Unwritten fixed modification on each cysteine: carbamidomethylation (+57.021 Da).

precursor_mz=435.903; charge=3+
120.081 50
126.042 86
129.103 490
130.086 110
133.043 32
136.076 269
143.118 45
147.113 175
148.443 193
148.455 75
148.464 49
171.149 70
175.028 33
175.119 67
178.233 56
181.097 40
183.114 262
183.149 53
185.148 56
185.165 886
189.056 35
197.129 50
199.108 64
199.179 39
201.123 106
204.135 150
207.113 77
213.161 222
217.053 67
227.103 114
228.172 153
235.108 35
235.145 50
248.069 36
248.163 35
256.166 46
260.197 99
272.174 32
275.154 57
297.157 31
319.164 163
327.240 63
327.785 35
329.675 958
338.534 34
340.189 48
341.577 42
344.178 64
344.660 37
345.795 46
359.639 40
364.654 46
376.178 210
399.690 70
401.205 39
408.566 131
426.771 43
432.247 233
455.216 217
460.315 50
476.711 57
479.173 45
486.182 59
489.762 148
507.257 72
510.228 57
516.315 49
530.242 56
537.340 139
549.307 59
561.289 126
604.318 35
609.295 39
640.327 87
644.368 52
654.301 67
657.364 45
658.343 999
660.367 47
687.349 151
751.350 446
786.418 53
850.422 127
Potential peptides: {"EVVKVPM[Oxidation]MQTK": 0.90, "EVVKVPMM[Oxidation]QTK": 0.10}
Too few site-determining ions to place the modification firmly.
PTMs: oxidation on M7 | Molecular formula: C56H100N14O17S2 | Calculated monoisotopic mass: 1304.6832 Da | Intensity explained: 24% | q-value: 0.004 | Residues the ladder does not order: E1-V3, M8-Q9
Ion assignments under the best match:
147.113  y1+
248.163  y2+
507.257  y4+
654.301  y5+
751.350  y6+
376.178  y6++
850.422  y7+
489.762  y8++
129.103  y1-H2O+
130.086  y1-NH3+
687.349  y6-CH4SO+
344.178  y6-CH4SO++
786.418  y7-CH4SO+
537.340  b5-H2O+
201.123  a2+

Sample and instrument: Digested with trypsin. Precursors were fragmented using HCD; instrument: Orbitrap Fusion Lumos.